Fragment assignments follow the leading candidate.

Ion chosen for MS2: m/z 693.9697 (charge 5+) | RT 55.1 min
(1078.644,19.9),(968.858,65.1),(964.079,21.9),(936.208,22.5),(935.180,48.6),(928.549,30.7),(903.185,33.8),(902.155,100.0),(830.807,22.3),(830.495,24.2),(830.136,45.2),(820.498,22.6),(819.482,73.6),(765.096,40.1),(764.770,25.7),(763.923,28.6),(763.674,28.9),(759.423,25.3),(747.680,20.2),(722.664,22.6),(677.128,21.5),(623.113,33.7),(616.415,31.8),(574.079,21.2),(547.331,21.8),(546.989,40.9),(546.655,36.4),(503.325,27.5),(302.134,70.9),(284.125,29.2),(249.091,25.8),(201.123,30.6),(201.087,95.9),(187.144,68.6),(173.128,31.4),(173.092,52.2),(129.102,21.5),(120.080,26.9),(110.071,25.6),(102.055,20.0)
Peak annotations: 102.055 imm. E, 110.071 imm. H, 120.080 imm. F, 129.102 y1-H2O, 173.092 a2, 173.128 TV-CO internal, 201.087 b2, 201.123 TV internal, 249.091 M[Oxidation]T internal, 284.125 b3-H2O, 302.134 b3, 503.325 y5, 546.655 y15 3+, 546.989 y15 3+ iso1, 616.415 y6, 764.770 y21 3+, 819.482 y15 2+, 830.136 y23 3+, 902.155 y25 3+, 928.549 y17 2+, 935.180 y26 3+, 968.858 y27 3+
Best candidate: AETLM[Oxidation]TVTDPVHDIAFAPNLGRSFHILAIATK [high]
Calculated monoisotopic mass: 3464.8126 Da | Share of listed intensity explained: 66% | Bonds covered: 11 of 31 | Protein match: Nucleoporin SEH1 (SEH1L, Q96EE3) | Residues: 212-243 | Species: Homo sapiens | Precursor neutral mass: 3464.812 Da | Stretches of unproven order: A1-E2, L4-M5, T8-D9, P10-V11, H12-A15, F16-A17, P18-I26, A28-K32

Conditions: Sample from Homo sapiens. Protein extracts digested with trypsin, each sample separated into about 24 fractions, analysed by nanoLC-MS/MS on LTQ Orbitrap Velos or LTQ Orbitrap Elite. Protease for the digest: trypsin. Acquired with HCD fragmentation.